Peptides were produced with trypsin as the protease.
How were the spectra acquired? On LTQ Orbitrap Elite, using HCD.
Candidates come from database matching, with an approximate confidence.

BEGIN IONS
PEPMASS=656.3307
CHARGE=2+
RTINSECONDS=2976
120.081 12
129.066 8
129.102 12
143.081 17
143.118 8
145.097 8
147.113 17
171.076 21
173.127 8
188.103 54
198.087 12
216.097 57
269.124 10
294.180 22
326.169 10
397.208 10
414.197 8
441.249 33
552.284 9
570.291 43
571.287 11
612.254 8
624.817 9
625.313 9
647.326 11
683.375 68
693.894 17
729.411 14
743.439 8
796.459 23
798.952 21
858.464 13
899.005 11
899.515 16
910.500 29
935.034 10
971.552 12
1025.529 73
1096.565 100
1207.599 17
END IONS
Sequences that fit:
1) NTADNIIEFFK (near certain, 99%)
Precursor mass error: -2.9 ppm; Intensity explained: 69%; Neutral mass: 1310.647 Da; Residues whose order the peaks leave open: N1-T2
Annotated peaks:
120.081 → imm F
129.102 → y1-H2O
147.113 → y1
188.103 → a2
198.087 → b2-H2O
216.097 → b2
269.124 → b3-H2O
294.180 → y2
414.197 → int ADNI
441.249 → y3
552.284 → y4-H2O
570.291 → y4
647.326 → parent-H2O++
683.375 → y5
796.459 → y6
910.500 → y7
1025.529 → y8
1096.565 → y9